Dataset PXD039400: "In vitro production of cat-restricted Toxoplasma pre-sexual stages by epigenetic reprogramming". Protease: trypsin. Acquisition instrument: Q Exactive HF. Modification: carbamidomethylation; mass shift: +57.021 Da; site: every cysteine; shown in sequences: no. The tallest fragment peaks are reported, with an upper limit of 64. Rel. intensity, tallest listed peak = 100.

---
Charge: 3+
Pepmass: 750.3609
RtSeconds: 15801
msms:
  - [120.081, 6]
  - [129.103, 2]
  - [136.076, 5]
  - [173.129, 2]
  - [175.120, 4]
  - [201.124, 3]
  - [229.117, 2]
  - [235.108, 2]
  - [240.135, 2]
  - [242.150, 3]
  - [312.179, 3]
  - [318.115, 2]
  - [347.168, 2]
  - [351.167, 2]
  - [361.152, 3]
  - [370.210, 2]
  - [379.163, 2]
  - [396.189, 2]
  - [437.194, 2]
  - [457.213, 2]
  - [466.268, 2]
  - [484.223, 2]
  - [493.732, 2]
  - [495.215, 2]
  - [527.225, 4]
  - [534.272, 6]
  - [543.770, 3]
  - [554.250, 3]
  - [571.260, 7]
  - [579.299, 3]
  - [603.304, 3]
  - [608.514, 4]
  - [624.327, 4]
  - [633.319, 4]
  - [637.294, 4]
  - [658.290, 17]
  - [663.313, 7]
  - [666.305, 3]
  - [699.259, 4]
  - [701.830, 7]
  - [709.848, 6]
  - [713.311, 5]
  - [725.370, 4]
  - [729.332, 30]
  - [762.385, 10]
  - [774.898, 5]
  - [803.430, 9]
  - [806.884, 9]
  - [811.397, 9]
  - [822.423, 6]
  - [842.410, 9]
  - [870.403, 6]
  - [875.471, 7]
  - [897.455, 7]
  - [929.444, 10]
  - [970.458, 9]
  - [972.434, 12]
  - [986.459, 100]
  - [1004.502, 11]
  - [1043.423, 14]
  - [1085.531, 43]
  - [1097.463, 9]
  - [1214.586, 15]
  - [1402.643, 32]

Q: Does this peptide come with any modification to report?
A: No reportable modification.

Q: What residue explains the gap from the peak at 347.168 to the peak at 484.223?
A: The separation is 137.055, consistent with histidine (H) at residue mass 137.059.

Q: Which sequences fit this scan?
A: GSSFLQQVGMEVGSLASSHGDR (prob. 0.99)

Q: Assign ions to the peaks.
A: y1 (175.120) | y3 (347.168) | y4 (484.223) | y5 (571.260) | y6 (658.290) | y7 (729.332) | y8 (842.410) | y9 (929.444) | y10 (986.459) | y10^2 (493.732) | y11 (1085.531) | y12 (1214.586) | y14 (1402.643) | y14^2 (701.830) | b4 (379.163) | y11-18^2 (534.272) | y16-17^2 (806.884) | y17-18^2 (870.403) | b4-18 (361.152) | a4 (351.167) | SL-28 internal (173.129) | SL internal (201.124) | EV internal (229.117) | SF internal (235.108) | LQ internal (242.150) | GME internal (318.115) | LQQ internal (370.210) | immonium F (120.081)

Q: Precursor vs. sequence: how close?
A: The theoretical m/z is 750.3587, which gives an error of +2.9 ppm.

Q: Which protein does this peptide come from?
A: Transmembrane domain-containing protein (BN1205_066980, B9PMK8, Toxoplasma gondii), residues 561 to 582.

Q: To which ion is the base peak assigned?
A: Peak m/z 986.459 -> y10: the last 10 residues (GSLASSHGDR), charge 1+.

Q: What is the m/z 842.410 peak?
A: m/z 842.410 corresponds to y8, i.e. the last 8 residues (LASSHGDR), charge 1+.